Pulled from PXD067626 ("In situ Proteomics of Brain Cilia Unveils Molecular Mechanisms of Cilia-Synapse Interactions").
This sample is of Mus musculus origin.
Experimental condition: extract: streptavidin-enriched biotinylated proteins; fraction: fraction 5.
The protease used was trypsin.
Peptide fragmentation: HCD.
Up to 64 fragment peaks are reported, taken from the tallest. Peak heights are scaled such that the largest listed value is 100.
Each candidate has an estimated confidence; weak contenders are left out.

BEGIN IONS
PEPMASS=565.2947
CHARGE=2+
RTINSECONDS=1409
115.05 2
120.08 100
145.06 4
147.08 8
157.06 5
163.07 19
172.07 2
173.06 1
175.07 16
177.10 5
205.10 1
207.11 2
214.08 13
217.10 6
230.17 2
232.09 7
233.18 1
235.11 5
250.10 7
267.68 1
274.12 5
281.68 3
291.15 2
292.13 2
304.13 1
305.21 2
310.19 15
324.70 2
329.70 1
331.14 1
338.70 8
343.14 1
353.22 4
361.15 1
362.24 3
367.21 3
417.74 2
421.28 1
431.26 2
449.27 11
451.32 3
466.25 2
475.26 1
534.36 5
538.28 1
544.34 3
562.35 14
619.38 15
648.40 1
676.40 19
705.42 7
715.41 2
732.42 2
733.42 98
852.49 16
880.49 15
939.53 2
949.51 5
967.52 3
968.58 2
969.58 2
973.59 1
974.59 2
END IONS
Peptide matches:
#1 [TMTpro]-GSLGGGFSSG - very high
Chemical formula: C42[13C]7H77N11[15N]2O17; Error: +1.1 ppm; Bond coverage: 8 of 9; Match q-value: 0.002; Neutral mass: 1128.575 Da; Order taken from the database: S9-G10
Peak annotations: {"115.05": "internal GG", "120.08": "imm. F", "145.06": "y(2)-H2O", "147.08": "internal SS-CO", "157.06": "internal SS-H2O", "163.07": "y(2)", "172.07": "internal GGG", "175.07": "internal SS", "177.10": "internal GF-CO", "205.10": "internal GF", "207.11": "internal FS-CO", "217.10": "internal FS-H2O", "232.09": "y(3)-H2O", "235.11": "internal FS", "250.10": "y(3)", "274.12": "internal GFS-H2O", "292.13": "internal GFS", "305.21": "cleaved tag", "362.24": "b(1)", "421.28": "a(2)", "431.26": "b(2)-H2O", "449.27": "b(2)", "534.36": "a(3)", "544.34": "b(3)-H2O", "562.35": "b(3)", "619.38": "b(4)", "648.40": "a(5)", "676.40": "b(5)", "705.42": "a(6)", "715.41": "b(6)-H2O", "733.42": "b(6)", "852.49": "a(7)", "880.49": "b(7)", "939.53": "a(8)", "949.51": "b(8)-H2O", "967.52": "b(8)"}